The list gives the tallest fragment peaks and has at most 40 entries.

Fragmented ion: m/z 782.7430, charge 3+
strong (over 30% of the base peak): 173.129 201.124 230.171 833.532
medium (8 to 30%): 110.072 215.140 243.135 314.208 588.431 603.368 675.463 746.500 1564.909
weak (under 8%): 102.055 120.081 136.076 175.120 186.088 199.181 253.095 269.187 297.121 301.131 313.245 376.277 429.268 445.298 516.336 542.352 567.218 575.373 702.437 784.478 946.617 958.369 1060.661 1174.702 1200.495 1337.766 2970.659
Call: SLLEGQEDHYNNLSASK[TMT6plex]VL (99%)
Formula: C99[13C]4H165N26[15N]O35; Calculated mass: 2345.2066 Da; Matched intensity: 82%; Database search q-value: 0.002; Protein's organism: Homo sapiens; Order not shown by the fragments: S1-L2, E4-H9, K17-L19
Annotation:
| m/z | ion |
|---|---|
| 102.055 | Imm-E |
| 110.072 | Imm-H |
| 136.076 | Imm-Y |
| 173.129 | a(2) |
| 186.088 | internal GQ |
| 201.124 | b(2) |
| 215.140 | internal LE-CO |
| 230.171 | cleaved tag |
| 243.135 | internal LE |
| 253.095 | internal DH |
| 301.131 | internal HY |
| 314.208 | b(3) |
| 445.298 | internal SK[TMT6plex] |
| 516.336 | internal ASK[TMT6plex] |
| 588.431 | y(3) |
| 603.368 | internal SASK[TMT6plex] |
| 675.463 | y(4) |
| 746.500 | y(5) |
| 833.532 | y(6) |
| 946.617 | y(7) |
| 1060.661 | y(8) |
| 1174.702 | y(9) |
| 1337.766 | y(10) |

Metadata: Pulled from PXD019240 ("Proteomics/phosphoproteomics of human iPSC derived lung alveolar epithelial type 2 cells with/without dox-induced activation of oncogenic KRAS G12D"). Taxonomy: Homo sapiens. Recorded for this sample: strain: iPSC line with NKX2-1 GFP and SFTPC tdTomato reporters; material: iPSC-derived alveolar epithelial type 2 cells; genotype: doxycycline-inducible KRAS G12D in AAVS1; extract: whole proteome; tmt mix: doxycycline vs vehicle. The enzyme used for digestion was trypsin. Source instrument: Q Exactive HF-X. Note that fragments of known charge are reported as if singly charged.